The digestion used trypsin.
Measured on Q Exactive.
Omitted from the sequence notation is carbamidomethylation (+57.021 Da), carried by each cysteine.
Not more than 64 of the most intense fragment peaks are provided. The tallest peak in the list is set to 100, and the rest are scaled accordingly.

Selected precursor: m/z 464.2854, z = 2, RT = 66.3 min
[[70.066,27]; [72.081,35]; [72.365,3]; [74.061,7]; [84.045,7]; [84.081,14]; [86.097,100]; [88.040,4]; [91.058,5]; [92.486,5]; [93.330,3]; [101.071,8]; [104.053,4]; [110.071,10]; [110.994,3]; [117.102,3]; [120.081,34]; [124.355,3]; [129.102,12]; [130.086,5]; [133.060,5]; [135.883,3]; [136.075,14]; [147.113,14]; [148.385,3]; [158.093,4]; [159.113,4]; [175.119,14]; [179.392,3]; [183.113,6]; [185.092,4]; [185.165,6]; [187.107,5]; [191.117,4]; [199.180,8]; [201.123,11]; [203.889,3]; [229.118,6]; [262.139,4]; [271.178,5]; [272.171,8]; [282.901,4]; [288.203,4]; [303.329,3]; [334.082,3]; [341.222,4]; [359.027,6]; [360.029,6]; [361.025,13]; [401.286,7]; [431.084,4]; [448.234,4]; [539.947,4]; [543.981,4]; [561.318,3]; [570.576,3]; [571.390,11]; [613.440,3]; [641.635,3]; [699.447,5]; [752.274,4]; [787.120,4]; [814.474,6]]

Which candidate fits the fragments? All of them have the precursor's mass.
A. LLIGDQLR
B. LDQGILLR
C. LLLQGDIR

B

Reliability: near certain
Fragment annotation: [(175.119, "y1"), (288.203, "y2"), (401.286, "y3"), (571.390, "y5"), (699.447, "y6"), (814.474, "y7"), (229.118, "b2"), (158.093, "y1-NH3"), (271.178, "y2-NH3"), (201.123, "a2"), (84.045, "imm Q-NH3"), (86.097, "imm L/I"), (88.040, "imm D"), (101.071, "imm Q")]